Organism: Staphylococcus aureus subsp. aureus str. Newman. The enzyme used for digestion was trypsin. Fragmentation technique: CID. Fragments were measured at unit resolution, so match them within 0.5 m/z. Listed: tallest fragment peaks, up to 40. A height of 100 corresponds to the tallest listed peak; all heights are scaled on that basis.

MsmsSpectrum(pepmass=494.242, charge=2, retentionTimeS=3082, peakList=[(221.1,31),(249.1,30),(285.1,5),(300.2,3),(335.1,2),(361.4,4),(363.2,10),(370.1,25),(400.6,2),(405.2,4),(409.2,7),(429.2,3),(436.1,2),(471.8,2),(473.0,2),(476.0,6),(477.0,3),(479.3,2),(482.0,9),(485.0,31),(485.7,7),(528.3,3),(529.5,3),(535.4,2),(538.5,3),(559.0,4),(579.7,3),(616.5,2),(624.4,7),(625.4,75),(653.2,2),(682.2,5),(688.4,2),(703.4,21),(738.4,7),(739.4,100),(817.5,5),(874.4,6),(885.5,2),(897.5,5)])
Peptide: TFNPVEDR(+10)
Confidence: near certain
Elemental formula: C36[13C]6H64N8[15N]4O15
Theoretical neutral mass: 986.4697 Da
Intensity explained: 70%
Bond coverage: 5 of 7
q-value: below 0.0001
Protein match: Uncharacterized protein (NWMN_1941, A0A0H3K9I0)
Residues: 196-203
Order not shown by the fragments: T1-F2, D7-R8
Annotation: {"221.1": "a2", "249.1": "b2", "300.2": "y2", "335.1": "a3", "363.2": "b3", "370.1": "y6^2+", "429.2": "y3", "485.0": "prec-18^2+", "528.3": "y4", "625.4": "y5", "688.4": "b6", "739.4": "y6"}